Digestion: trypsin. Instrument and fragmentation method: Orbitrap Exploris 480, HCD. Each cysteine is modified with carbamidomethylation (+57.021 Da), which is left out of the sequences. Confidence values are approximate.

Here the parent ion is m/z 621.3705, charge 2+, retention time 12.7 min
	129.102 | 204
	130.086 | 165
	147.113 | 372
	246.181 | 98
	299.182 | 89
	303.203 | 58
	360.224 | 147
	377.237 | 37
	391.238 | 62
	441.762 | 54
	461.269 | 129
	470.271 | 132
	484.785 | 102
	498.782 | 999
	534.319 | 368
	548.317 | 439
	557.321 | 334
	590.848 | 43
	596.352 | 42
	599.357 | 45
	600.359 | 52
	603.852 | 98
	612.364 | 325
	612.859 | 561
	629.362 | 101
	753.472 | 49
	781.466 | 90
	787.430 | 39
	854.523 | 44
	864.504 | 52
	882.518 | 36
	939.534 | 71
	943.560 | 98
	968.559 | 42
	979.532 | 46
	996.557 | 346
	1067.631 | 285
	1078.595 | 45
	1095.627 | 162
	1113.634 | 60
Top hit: VARKSAPATGGVK
Posterior probability: 99%
Mods: none; Explained intensity: 80%; Neutral mass: 1240.726 Da
Explained peaks:
	129.102 | 204 = y1-H2O
	130.086 | 165 = y1-NH3
	147.113 | 372 = y1
	246.181 | 98 = y2
	299.182 | 89 = ?
	303.203 | 58 = y3
	360.224 | 147 = y4
	377.237 | 37 = ?
	391.238 | 62 = b8 2+
	441.762 | 54 = b9 2+
	461.269 | 129 = y5
	470.271 | 132 = b10 2+
	484.785 | 102 = ?
	498.782 | 999 = b11 2+
	534.319 | 368 = ?
	548.317 | 439 = b12 2+
	557.321 | 334 = ?
	590.848 | 43 = ?
	596.352 | 42 = b6-NH3
	599.357 | 45 = ?
	600.359 | 52 = ?
	603.852 | 98 = ?
	612.364 | 325 = precursor-H2O 2+
	612.859 | 561 = precursor-NH3 2+
	629.362 | 101 = y7
	753.472 | 49 = a8
	781.466 | 90 = b8
	787.430 | 39 = y9
	854.523 | 44 = a9
	864.504 | 52 = b9-H2O
	882.518 | 36 = b9
	939.534 | 71 = b10
	943.560 | 98 = ?
	968.559 | 42 = a11
	979.532 | 46 = b11-NH3
	996.557 | 346 = b11
	1067.631 | 285 = a12
	1078.595 | 45 = b12-NH3
	1095.627 | 162 = b12
	1113.634 | 60 = ?